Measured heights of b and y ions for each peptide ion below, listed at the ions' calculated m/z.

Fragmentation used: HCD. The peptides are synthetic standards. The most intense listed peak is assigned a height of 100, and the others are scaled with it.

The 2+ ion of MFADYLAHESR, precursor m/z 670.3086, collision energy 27
1061.50 100.0 y(9)
599.29 83.3 y(5)
279.12 61.0 b(2)
712.37 56.7 y(6)
531.25 55.3 y(9)²⁺
990.46 55.0 y(8)
604.79 52.5 y(10)²⁺
528.25 51.1 y(4)
875.44 46.5 y(7)
262.15 28.7 y(2)
465.18 23.7 b(4)
350.15 21.8 b(3)
391.19 19.3 y(3)
495.74 15.2 y(8)²⁺
438.22 14.9 y(7)²⁺
1208.57 14.7 y(10)
1078.47 12.6 b(9)
628.24 9.8 b(5)
175.12 8.3 y(1)
949.42 6.8 b(8)
741.33 6.4 b(6)
812.36 3.1 b(7)
1165.50 2.6 b(10)
300.15 1.4 y(5)²⁺
356.69 1.4 y(6)²⁺

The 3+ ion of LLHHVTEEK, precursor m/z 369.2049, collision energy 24
440.22 100.0 y(7)²⁺
496.76 70.2 y(8)²⁺
742.37 52.6 y(6)
251.15 43.5 b(4)²⁺
506.25 34.9 y(4)
371.69 23.3 y(6)²⁺
276.16 22.9 y(2)
605.31 16.7 y(5)
147.11 14.6 y(1)
501.29 9.2 b(4)
364.23 8.1 b(3)
227.18 5.1 b(2)
300.68 3.6 b(5)²⁺
415.73 3.3 b(7)²⁺
405.20 3.1 y(3)
480.25 2.3 b(8)²⁺
351.21 2.3 b(6)²⁺
600.36 2.2 b(5)
303.16 2.0 y(5)²⁺
203.10 1.7 y(3)²⁺
253.63 1.1 y(4)²⁺

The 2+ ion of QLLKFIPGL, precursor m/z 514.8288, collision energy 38
286.18 100.0 y(3)
355.23 10.5 b(3)
132.10 10.4 y(1)
242.15 9.9 b(2)
189.12 6.7 y(2)
630.40 6.4 b(5)
743.48 4.4 b(6)
399.26 3.1 y(4)
483.33 2.8 b(4)
674.42 2.2 y(6)
787.51 1.6 y(7)
372.24 1.1 b(6)²⁺
897.56 0.4 b(8)

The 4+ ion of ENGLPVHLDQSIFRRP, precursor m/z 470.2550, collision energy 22
488.94 100.0 y(12)³⁺
545.64 14.8 y(14)³⁺
634.85 5.8 y(10)²⁺
423.57 5.2 y(10)³⁺
732.91 3.6 y(12)²⁺
566.32 2.7 y(9)²⁺
456.59 2.4 y(11)³⁺
526.64 2.3 y(13)³⁺
452.26 1.8 y(7)²⁺
583.66 1.6 y(15)³⁺
684.38 1.2 y(11)²⁺
244.09 1.1 b(2)
509.78 1.1 y(8)²⁺
414.20 0.4 b(4)

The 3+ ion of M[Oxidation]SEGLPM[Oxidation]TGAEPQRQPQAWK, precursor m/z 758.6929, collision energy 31
870.93 100.0 y(15)²⁺
235.07 23.3 b(2)
955.98 19.5 y(17)²⁺
364.12 13.7 b(3)
421.14 13.7 b(4)
1138.61 9.5 y(9)
1020.50 8.7 y(18)²⁺
333.19 8.1 y(2)
629.34 7.2 y(5)
534.22 6.6 b(5)
748.88 5.8 y(13)²⁺
147.11 5.8 y(1)
404.23 5.4 y(3)
698.36 5.0 y(12)²⁺
822.40 4.9 y(14)²⁺
569.81 4.7 y(9)²⁺
927.47 4.3 y(16)²⁺
1064.02 4.0 y(19)²⁺
1395.71 1.1 y(12)
1267.65 1.1 y(10)
315.17 0.7 y(5)²⁺

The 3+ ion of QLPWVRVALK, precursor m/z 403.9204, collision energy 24
484.81 100.0 y(8)²⁺
436.28 13.6 y(7)²⁺
147.11 7.0 y(1)
242.15 4.3 b(2)
685.47 4.0 y(6)
343.24 3.3 y(6)²⁺
541.35 2.6 y(9)²⁺
871.55 2.6 y(7)
532.32 1.8 b(9)²⁺
260.20 1.6 y(2)
293.71 1.4 y(5)²⁺
586.40 1.0 y(5)
430.30 0.7 y(4)
331.23 0.7 y(3)

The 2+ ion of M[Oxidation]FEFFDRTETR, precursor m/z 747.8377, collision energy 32
276.17 100.0 y(2)
331.68 48.4 y(5)²⁺
536.26 29.4 y(8)²⁺
175.12 25.5 y(1)
662.36 15.8 y(5)
424.15 12.6 b(3)
1219.51 12.5 b(9)
295.11 12.3 b(2)
506.26 10.6 y(4)
674.32 9.8 y(10)²⁺
405.21 3.7 y(3)
600.79 3.5 y(9)²⁺
833.32 2.3 b(6)
462.73 2.3 y(7)²⁺
389.20 1.9 y(6)²⁺
571.22 1.8 b(4)
1320.56 1.5 b(10)
924.45 1.1 y(7)
989.42 1.0 b(7)
1071.52 0.8 y(8)
777.38 0.8 y(6)
1090.47 0.6 b(8)

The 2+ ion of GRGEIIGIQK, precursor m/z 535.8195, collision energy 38
683.38 100.0 b(7)
796.47 29.8 b(8)
513.28 19.0 b(5)
147.11 17.0 y(1)
400.19 15.3 b(4)
626.36 12.0 b(6)
924.53 8.6 b(9)
275.17 8.5 y(2)
445.28 5.5 y(4)
214.13 3.9 b(2)
558.36 2.3 y(5)
342.20 1.8 b(7)²⁺
388.26 1.8 y(3)
857.51 1.2 y(8)
671.45 0.8 y(6)
271.15 0.7 b(3)
313.68 0.5 b(6)²⁺
398.74 0.3 b(8)²⁺
429.26 0.2 y(8)²⁺

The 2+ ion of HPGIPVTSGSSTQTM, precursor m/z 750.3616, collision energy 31
251.11 100.0 y(2)
235.12 95.1 b(2)
405.22 71.4 b(4)
150.06 52.5 y(1)
1249.62 45.1 b(13)
933.48 43.2 b(10)
601.35 40.3 b(6)
1020.51 32.1 b(11)
1121.56 31.7 b(12)
702.39 25.5 b(7)
846.45 23.0 b(9)
789.43 16.6 b(8)
467.24 16.1 b(10)²⁺
675.84 9.8 b(14)²⁺
379.16 9.4 y(3)
292.14 8.1 b(3)
1095.50 7.8 y(11)
423.73 6.4 b(9)²⁺
351.70 4.2 b(7)²⁺

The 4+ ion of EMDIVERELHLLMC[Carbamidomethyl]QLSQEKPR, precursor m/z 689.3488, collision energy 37
744.40 100.0 y(6)
657.37 41.7 y(5)
272.17 32.3 y(2)
626.80 30.3 b(10)²⁺
529.31 29.5 y(4)
857.48 27.7 y(7)
400.27 24.5 y(3)
683.35 23.1 b(11)²⁺
739.89 23.1 b(12)²⁺
1115.54 16.9 b(9)
175.12 14.2 y(1)
805.41 14.0 b(13)²⁺
1145.57 12.3 y(9)
885.42 12.1 b(14)²⁺
985.54 11.2 y(8)
372.70 10.6 y(6)²⁺
1276.61 9.2 y(10)
573.29 9.1 y(9)²⁺
1002.46 8.0 b(8)
376.12 7.4 b(3)
695.35 5.7 y(11)²⁺
638.81 5.6 y(10)²⁺
751.89 5.0 y(12)²⁺
1252.60 4.9 b(10)
1389.70 4.6 y(11)
949.45 4.5 b(15)²⁺
261.09 4.5 b(2)
547.29 4.0 y(13)³⁺
873.41 3.7 b(7)
429.25 3.4 y(7)²⁺
941.49 2.9 y(15)²⁺
1365.68 2.7 b(11)
489.20 2.5 b(4)
820.42 2.5 y(13)²⁺
329.19 2.3 y(8)³⁺
329.19 2.3 y(5)²⁺
1478.77 2.0 b(12)